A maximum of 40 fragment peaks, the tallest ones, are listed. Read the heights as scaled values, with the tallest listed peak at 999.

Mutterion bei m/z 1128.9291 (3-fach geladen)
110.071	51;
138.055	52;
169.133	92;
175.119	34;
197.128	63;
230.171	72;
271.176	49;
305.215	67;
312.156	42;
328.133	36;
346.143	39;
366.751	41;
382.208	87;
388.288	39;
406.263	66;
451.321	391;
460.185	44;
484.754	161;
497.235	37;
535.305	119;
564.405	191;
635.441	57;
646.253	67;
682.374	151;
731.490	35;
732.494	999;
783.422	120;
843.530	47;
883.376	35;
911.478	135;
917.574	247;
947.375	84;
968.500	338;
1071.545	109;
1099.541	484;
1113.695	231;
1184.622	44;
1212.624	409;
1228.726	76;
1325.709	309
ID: [+304.2071]-TEFTQGMILPTM[+15.9949]NGESVDPVGQPALK[+304.2071] (99%)
Mods: a TMTpro tag on the N-terminus, oxidation on M12 and a TMTpro tag on K26 | Formula: C136[13C]14H244N32[15N]4O47S2 | Calculated mass: 3383.7602 Da | Error: +1.6 ppm | Explained intensity: 88% | Cleavages seen: 16 of 25 | Taxon: Homo sapiens | Observed mass: 3383.765 Da
Peak assignments:
  451.321 y1
  564.405 y2
  635.441 y3
  732.494 y4
  366.751 y4^2+
  917.574 y6
  1113.695 y8
  1228.726 y9
  406.263 b1
  535.305 b2
  682.374 b3
  783.422 b4
  911.478 b5
  968.500 b6
  1099.541 b7
  1212.624 b8
  1325.709 b9
  843.530 y5-NH3
  1071.545 a7
  169.133 PV-CO internal
  197.128 PV internal
  312.156 VDP internal
  328.133 PTM[+15.9949]-H2O internal
  346.143 PTM[+15.9949] internal
  382.208 PVGQ internal
  460.185 PTM[+15.9949]N internal
  646.253 PTM[+15.9949]NGE internal
  305.215 whole tag

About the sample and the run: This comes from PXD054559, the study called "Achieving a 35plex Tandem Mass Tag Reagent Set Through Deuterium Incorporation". Origin (species): Homo sapiens. The sample: material: cells. The digest was prepared with trypsin. Spectra were acquired by HCD fragmentation.